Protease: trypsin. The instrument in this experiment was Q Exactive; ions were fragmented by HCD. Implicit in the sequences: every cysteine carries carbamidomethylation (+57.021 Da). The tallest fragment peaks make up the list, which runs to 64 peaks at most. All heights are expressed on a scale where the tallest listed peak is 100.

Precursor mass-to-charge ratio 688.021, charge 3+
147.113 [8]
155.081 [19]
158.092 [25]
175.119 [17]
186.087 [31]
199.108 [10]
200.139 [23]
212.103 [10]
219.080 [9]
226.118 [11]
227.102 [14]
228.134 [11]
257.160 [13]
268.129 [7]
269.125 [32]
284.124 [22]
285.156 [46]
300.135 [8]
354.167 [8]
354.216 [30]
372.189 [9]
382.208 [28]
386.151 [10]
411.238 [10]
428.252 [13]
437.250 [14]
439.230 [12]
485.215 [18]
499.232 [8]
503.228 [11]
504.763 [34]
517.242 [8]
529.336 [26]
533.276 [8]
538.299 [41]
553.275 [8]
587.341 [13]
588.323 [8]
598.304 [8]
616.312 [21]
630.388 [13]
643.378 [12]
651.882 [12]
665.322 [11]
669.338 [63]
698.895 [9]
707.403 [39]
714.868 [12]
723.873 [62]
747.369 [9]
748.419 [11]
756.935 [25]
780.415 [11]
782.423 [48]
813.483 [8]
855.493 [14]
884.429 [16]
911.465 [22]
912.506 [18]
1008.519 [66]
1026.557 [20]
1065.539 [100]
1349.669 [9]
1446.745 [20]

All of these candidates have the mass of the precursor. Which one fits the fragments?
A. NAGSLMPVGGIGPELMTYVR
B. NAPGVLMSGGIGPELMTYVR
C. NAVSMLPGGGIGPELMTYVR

The answer is C.

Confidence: very strong, 99%
Ion assignments: y1+ (175.119); y3+ (437.250); y4+ (538.299); y5+ (669.338); y6+ (782.423); y7+ (911.465); y8+ (1008.519); y8++ (504.763); y9+ (1065.539); y9++ (533.276); y14+ (1446.745); y14++ (723.873); y15++ (780.415); b2+ (186.087); b3+ (285.156); b4+ (372.189); b5+ (503.228); b6+ (616.312); b10+ (884.429); y14-H2O++ (714.868); b3-NH3+ (268.129); b5-H2O+ (485.215); b6-H2O+ (598.304); a2+ (158.092); a3+ (257.160); internal PG (155.081); internal PE-CO (199.108); internal PGG (212.103); internal SM (219.080); internal PE (227.102); internal GGI (228.134); internal PGGG (269.125); internal GPE (284.124); internal PGGGI (382.208); internal PGGGIG (439.230)